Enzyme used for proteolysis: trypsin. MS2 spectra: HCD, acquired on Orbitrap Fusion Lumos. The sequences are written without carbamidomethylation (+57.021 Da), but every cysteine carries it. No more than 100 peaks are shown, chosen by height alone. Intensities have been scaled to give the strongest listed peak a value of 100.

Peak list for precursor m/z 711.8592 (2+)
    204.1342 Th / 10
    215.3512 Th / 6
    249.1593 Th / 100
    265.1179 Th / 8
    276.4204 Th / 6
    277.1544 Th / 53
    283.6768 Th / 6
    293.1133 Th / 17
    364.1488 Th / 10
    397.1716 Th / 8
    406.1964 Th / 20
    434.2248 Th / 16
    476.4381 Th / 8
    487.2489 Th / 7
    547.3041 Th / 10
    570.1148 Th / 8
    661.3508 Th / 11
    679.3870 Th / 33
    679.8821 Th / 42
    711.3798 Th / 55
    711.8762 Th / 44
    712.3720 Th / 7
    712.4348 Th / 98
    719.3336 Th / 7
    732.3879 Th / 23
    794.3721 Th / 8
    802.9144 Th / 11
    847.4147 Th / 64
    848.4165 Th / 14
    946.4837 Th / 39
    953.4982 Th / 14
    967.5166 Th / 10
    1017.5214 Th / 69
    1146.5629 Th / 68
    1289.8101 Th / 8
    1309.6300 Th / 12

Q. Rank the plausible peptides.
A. IYEAVDANLTEGK (99%)

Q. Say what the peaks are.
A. 204.1342 y2 | 434.2248 y4 | 547.3041 y5 | 661.3508 y6 | 732.3879 y7 | 847.4147 y8 | 946.4837 y9 | 1017.5214 y10 | 1146.5629 y11 | 1309.6300 y12 | 277.1544 b2 | 406.1964 b3 | 249.1593 a2 | 265.1179 int YE-CO | 293.1133 int YE | 364.1488 int YEA | 848.4165 y8 13C